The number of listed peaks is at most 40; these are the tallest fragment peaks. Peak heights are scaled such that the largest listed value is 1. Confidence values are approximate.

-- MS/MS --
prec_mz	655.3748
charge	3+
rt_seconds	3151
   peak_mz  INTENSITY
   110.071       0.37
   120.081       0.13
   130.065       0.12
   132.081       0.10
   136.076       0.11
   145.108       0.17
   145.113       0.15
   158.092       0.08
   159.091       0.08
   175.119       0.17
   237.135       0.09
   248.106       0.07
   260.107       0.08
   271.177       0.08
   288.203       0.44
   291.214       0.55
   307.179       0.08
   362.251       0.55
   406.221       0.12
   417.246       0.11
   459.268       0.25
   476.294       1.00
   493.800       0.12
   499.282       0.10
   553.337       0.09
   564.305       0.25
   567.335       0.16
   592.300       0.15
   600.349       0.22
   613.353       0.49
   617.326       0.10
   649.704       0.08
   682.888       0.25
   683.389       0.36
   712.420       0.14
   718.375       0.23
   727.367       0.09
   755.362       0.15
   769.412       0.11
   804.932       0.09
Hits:
- [iTRAQ4plex]-VLAGDK[iTRAQ4plex]NFITAEELR, 99%
Elemental formula: C82[13C]6H146N22[15N]2O26
Calculated mass: 1963.0982 Da
Error: +2.2 ppm
Matched intensity: 31%
Bonds covered: 8 of 14
Order not shown by the fragments: V1-D5, K6-N7, A11-E12
Annotation: 175.119 y_1+; 288.203 y_2+; 417.246 y_3+; 617.326 y_5+; 718.375 y_6+; 682.888 y_10++; 600.349 b_5+; 493.800 b_7++; 567.335 b_8++; 158.092 y_1-NH3+; 271.177 y_2-NH3+; 649.704 precursor-NH3+++; 120.081 imm. F; 683.389 y_10++ iso1

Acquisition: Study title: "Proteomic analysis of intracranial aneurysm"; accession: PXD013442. Organism of origin: Homo sapiens. Sample conditions: material: brain vessel tissue; groups in itraq mix: control and three intracranial aneurysm subgroups (pooled). The peptides result from digestion with trypsin. Instrument: LTQ Orbitrap (fragmentation by HCD).